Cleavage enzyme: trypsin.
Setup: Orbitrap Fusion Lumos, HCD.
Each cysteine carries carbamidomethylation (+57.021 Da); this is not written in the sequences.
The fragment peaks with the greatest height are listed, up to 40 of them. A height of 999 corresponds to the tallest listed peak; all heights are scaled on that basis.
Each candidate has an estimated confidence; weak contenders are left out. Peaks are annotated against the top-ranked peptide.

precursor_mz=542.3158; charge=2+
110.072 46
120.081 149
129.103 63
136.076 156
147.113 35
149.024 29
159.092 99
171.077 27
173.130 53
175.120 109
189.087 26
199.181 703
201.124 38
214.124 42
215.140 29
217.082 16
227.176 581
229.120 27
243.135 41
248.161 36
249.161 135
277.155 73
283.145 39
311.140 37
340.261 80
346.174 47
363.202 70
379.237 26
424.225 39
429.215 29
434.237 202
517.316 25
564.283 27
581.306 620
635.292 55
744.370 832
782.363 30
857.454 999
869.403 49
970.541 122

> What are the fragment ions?
y1	175.120
y3	363.202
y4	434.237
y5	581.306
y6	744.370
y7	857.454
y8	970.541
b2	227.176
b3	340.261
y3-NH3	346.174
y5-NH3	564.283
a2	199.181
int. ST-H2O	171.077
int. ST	189.087
int. LY-CO	249.161
int. LY	277.155
int. YF-CO	283.145
int. YF	311.140
int. LYF	424.225
immonium F	120.081
immonium Y	136.076

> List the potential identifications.
LLLYFASTR
Est. probability: 99%

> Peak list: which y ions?
y1, y3, y4, y5, y6, y7 and y8.

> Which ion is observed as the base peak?
mz=857.454; ion=y7; description=the last 7 residues (LYFASTR), charge 1+

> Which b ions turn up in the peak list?
b2 and b3.